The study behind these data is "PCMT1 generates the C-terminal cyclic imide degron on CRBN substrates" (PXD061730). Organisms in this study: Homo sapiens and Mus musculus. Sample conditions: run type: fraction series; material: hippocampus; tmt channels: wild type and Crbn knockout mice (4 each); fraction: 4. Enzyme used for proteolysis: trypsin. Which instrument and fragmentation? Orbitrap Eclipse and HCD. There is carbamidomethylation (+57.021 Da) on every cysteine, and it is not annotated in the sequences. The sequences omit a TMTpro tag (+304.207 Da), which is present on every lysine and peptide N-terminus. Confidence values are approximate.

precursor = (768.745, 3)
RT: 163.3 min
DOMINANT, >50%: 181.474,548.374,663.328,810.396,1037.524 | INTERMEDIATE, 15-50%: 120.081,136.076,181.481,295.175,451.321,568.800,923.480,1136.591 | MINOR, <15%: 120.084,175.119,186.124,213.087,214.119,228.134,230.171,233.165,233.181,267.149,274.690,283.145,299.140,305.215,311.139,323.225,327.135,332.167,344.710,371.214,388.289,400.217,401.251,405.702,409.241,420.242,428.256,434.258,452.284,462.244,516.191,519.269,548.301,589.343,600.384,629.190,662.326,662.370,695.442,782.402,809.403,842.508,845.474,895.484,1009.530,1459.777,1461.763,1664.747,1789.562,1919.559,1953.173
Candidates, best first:
1. DQDFLNVYYFFPK, 99%
Elemental formula: C100[13C]14H160N18[15N]4O28
Monoisotopic mass: 2303.2124 Da
Protein: Guanylate cyclase soluble subunit alpha-1 (Gucy1a1, Q9ERL9)
Residues: 196-208
Organism: Mus musculus
Order not shown by the fragments: none
Marked peaks: 451.32 = y1, 548.37 = y2, 274.69 = y2++, 695.44 = y3, 842.51 = y4, 420.24 = b1, 548.30 = b2, 663.33 = b3, 810.40 = b4, 923.48 = b5, 1037.52 = b6, 1136.59 = b7, 782.40 = a4, 895.48 = a5, 1009.53 = a6, 186.12 = int NV-CO, 214.12 = int NV, 228.13 = int LN, 283.15 = int YF-CO, 299.14 = int YY-CO, 311.14 = int YF, 327.14 = int YY, 120.08 = immonium F, 136.08 = immonium Y, 305.22 = tag ion